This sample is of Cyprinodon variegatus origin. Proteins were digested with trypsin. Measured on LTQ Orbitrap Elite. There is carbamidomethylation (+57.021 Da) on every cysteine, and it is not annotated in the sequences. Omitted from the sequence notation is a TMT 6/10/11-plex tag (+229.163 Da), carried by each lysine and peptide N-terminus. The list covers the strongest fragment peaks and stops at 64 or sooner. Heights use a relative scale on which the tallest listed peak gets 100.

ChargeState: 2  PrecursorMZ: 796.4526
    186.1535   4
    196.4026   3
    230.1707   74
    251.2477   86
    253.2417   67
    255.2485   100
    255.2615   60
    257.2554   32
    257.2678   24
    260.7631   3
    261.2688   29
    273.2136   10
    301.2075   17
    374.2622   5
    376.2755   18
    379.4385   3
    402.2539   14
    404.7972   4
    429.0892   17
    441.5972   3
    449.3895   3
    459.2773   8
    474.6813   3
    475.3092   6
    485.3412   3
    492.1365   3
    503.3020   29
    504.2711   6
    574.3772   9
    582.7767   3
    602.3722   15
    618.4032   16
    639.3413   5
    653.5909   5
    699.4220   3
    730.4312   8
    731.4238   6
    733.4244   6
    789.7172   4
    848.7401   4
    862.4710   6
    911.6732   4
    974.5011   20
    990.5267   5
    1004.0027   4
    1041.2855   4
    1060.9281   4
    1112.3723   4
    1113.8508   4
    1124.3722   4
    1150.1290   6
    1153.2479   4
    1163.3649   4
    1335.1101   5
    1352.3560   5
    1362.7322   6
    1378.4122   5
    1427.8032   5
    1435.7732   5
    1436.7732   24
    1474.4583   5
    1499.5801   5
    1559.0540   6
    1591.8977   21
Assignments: 376.2755 (y1+); 618.4032 (y3+); 733.4244 (y4+); 862.4710 (y5+); 990.5267 (y6+); 301.2075 (b1+); 402.2539 (b2+); 503.3020 (b3+); 602.3722 (b4+); 730.4312 (b5+); 974.5011 (b7+); 273.2136 (a1+); 374.2622 (a2+); 475.3092 (a3+); 574.3772 (a4+); 1591.8977 (precursor+); 230.1707 (tag ion)
Ranked matches:
- ATTVQEDLEK (prob. 99%)
Modifications: only the fixed ones; Monoisotopic mass: 1590.8870 Da; Precursor error: +2.3 ppm; Intensity explained: 32%; Backbone bonds with an ion: 8 of 9; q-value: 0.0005; Protein: Moesin a (A0A3Q2GGU9); Order not shown by the fragments: L8-E9